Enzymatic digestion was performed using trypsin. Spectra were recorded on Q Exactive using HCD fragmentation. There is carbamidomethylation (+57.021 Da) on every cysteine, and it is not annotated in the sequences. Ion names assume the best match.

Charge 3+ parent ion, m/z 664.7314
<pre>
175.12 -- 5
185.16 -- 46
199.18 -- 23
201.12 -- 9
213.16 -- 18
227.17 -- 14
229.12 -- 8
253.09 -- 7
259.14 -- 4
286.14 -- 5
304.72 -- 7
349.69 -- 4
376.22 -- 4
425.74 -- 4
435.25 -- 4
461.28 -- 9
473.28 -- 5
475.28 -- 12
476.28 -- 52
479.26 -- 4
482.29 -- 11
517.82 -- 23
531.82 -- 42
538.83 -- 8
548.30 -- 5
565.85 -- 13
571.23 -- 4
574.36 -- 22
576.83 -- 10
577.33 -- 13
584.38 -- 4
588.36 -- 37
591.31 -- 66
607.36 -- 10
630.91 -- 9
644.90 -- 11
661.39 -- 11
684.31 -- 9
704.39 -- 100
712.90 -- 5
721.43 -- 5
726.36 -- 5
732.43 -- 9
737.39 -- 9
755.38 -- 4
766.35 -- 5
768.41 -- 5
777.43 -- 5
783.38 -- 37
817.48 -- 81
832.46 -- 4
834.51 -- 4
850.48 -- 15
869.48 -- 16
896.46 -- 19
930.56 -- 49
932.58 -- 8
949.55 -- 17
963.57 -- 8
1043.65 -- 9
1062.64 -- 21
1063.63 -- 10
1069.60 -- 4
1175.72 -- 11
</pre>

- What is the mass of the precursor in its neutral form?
  From (m/z − 1.00728) × 3 we get 1991.172 Da.

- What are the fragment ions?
  y1+ = 175.12; y4+ = 476.28; y5+ = 591.31; y6+ = 704.39; y7+ = 817.48; y8+ = 930.56; y9+ = 1043.65; b2+ = 213.16; b4+ = 479.26; b5+ = 607.36; b7+ = 850.48; b7++ = 425.74; b8+ = 949.55; b8++ = 475.28; b9+ = 1062.64; b9++ = 531.82; b10+ = 1175.72; b10++ = 588.36; b11++ = 644.90; y2-NH3+ = 259.14; b7-H2O+ = 832.46; a2+ = 185.16; int. II-CO = 199.18; int. SI = 201.12; int. II = 227.17; int. VE = 229.12

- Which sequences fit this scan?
  #1 LVEHKKDVIILLDSITR (confidence 99%)

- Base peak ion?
  The signal at m/z 704.39 corresponds to y6+, namely the last 6 residues (LDSITR), charge 1+.